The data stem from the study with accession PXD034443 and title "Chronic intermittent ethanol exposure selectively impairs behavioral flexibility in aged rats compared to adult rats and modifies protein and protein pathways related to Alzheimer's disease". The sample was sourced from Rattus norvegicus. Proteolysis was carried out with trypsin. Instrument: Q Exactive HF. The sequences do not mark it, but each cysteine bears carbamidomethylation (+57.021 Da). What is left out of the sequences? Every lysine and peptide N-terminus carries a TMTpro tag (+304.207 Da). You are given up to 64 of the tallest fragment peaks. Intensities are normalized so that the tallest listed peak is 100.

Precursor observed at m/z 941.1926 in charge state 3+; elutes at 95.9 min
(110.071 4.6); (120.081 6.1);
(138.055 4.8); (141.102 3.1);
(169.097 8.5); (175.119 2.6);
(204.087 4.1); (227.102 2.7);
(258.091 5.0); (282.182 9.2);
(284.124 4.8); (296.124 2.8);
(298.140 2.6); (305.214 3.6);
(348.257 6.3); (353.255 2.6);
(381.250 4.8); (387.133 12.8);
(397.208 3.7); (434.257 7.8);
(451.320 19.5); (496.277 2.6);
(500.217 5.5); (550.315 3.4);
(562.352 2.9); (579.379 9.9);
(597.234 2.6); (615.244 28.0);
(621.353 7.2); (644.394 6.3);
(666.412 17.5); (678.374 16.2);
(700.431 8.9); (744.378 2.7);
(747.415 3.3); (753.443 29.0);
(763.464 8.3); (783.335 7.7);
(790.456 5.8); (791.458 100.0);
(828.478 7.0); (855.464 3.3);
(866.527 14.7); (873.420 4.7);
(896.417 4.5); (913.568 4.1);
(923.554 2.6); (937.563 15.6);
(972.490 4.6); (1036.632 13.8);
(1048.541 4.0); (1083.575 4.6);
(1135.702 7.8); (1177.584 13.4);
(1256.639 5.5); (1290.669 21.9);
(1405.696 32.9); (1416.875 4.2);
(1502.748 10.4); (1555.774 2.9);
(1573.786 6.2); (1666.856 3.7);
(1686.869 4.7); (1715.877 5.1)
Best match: SSAAGLPCEIDPALVVALSSQK
Confidence: 99%
Next best: none
PTMs: only the fixed ones | Molecular formula: C111[13C]14H211N27[15N]4O39S | Precursor mass error: +0.3 ppm | Backbone bonds with an ion: 18 of 21 | Source protein: Nck-associated protein 1 (Nckap1, P55161) | Specificity: one end was not made by the enzyme | Residues whose order the peaks leave open: S1-A3, P7-C8
Fragment ions:
141.10,int(PA-CO)
169.10,int(PA)
258.09,int(PC)
282.18,int(PAL)
284.12,int(DPA)
305.21,tag ion
381.25,int(PALV)
387.13,int(PCE)
397.21,int(IDPA)
451.32,y1+
500.22,int(LPCE)
550.32,b3+
562.35,y2-NH3+
579.38,y2+
615.24,int(PCEID)
621.35,b4+
666.41,y3+
678.37,b5+
700.43,y11-NH3++
753.44,y4+
763.46,a6+
791.46,b6+
866.53,y5+
937.56,y6+
1036.63,y7+
1048.54,b8+
1135.70,y8+
1177.58,b9+
1290.67,b10+
1405.70,b11+
1416.88,y11+
1502.75,b12+
1555.77,b13-H2O+
1573.79,b13+
1686.87,b14+